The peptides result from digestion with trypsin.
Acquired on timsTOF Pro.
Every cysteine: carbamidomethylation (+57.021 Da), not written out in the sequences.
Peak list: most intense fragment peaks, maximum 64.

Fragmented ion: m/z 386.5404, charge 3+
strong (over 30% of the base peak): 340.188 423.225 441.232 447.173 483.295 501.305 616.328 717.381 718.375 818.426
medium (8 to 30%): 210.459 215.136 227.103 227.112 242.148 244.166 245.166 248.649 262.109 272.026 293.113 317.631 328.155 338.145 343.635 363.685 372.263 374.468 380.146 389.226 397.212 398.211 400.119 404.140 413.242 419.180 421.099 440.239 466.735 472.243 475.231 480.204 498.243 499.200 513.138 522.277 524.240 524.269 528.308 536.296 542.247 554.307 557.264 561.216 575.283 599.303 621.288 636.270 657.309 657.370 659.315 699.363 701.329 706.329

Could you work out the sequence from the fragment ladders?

The precursor sits at m/z 386.5404 with charge 3+, so the neutral mass is 1156.599 Da.

Take water plus a proton (19.018) as the start and read the y series from the C-terminus:
y2 244.166: +225.148 = a gap (could be K + P, in either order)
y3 372.263: +128.097 = K
y4 501.305: +129.042 = E
y5 616.328: +115.023 = D
y6 717.381: +101.053 = T
y7 818.426: +101.045 = T
Gap from the last y ion to MH+: 339.18 = residues not identified by this step

b ladder, starting at 1.007 for a proton, read from the N-terminus:
b2 227.103: +226.096 = a gap (could be E + P, in either order)
b3 340.188: +113.085 = L/I
b4 441.232: +101.044 = T
b6 657.309: +216.077 = a gap (could be D + T, or E + S, in either order)

These steps get as far as <gap 226.096>LTTDEK<gap 225.148>, leaving the gaps open. Any L could be I.

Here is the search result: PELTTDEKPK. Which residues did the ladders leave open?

Gap 226.096 -> PE (226.095)
Gap 225.148 -> PK (225.148)
The peptide's calculated mass is 1156.598 Da.

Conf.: 99%
Fragment annotation: {"b2": 227.103, "y4-H2O²⁺": 242.148, "y2": 244.166, "b3": 340.188, "y3": 372.263, "a4": 413.242, "b4-H2O": 423.225, "b4": 441.232, "int TTDE": 447.173, "y4-H2O": 483.295, "y4": 501.305, "b5-H2O": 524.269, "y5-NH3": 599.303, "y5": 616.328, "b6": 657.309, "y6-H2O": 699.363, "y6": 717.381, "y7": 818.426}